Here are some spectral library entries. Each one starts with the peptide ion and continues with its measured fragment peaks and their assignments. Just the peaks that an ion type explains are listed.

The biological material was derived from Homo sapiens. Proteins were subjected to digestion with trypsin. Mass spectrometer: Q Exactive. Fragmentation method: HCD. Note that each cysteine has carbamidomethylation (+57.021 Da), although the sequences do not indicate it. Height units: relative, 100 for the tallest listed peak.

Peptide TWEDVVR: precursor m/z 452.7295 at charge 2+
BEGIN PEAKS
(158.093,17) y1-NH3
(159.092,34) imm W
(175.119,100) y1
(257.161,11) y2-NH3
(260.139,60) a2
(274.188,5) y2
(288.135,20) b2
(344.144,5) int. EDV
(373.255,46) y3
(488.283,32) y4
(599.319,5) y5-H2O
(617.325,60) y5
END PEAKS
Reliability: very strong, 98%

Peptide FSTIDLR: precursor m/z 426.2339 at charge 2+
BEGIN PEAKS
(112.087,4) imm R-NH3
(120.081,100) imm F
(157.109,3) y1-H2O
(158.092,8) y1-NH3
(175.119,35) y1
(187.144,6) int. TI-CO
(197.128,9) int. TI-H2O
(201.123,13) int. ID-CO
(207.112,21) a2
(215.139,6) int. TI
(217.097,5) b2-H2O
(229.117,2) int. ID
(235.108,5) b2
(271.176,10) y2-NH3
(288.202,83) y2
(403.231,9) y3
(516.315,4) y4
(617.361,6) y5
(704.389,6) y6
END PEAKS
Reliability: very strong, 99%